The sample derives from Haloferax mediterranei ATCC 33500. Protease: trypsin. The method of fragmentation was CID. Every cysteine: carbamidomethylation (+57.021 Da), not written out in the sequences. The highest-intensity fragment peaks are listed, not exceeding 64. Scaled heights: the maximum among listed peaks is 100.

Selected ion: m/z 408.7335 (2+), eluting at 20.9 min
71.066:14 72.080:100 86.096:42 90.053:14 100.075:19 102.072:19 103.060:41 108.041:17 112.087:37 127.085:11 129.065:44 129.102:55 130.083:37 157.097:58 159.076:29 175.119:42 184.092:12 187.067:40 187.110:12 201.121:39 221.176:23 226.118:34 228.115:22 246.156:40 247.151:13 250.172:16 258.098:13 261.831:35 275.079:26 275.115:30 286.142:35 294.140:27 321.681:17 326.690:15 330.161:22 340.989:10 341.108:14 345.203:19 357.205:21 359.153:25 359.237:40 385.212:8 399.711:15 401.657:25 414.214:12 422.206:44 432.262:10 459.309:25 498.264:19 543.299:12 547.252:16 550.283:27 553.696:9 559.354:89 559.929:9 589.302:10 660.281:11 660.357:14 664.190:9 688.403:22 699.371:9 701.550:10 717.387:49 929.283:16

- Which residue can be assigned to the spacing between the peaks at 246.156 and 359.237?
  The difference is 113.081, which corresponds to leucine or isoleucine (L/I), residue mass 113.084.

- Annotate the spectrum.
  [(72.080, "imm V"), (86.096, "imm L/I"), (112.087, "imm R-NH3"), (129.065, "b2"), (175.119, "y1"), (246.156, "y2"), (359.153, "b4"), (359.237, "y3"), (559.354, "y5"), (688.403, "y6")]

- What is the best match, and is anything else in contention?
  AGETVLAR 98%

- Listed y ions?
  y1, y2, y3, y5 and y6.

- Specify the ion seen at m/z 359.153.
  Peak at m/z 359.153, assigned b4: the first 4 residues (AGET), charge 1+.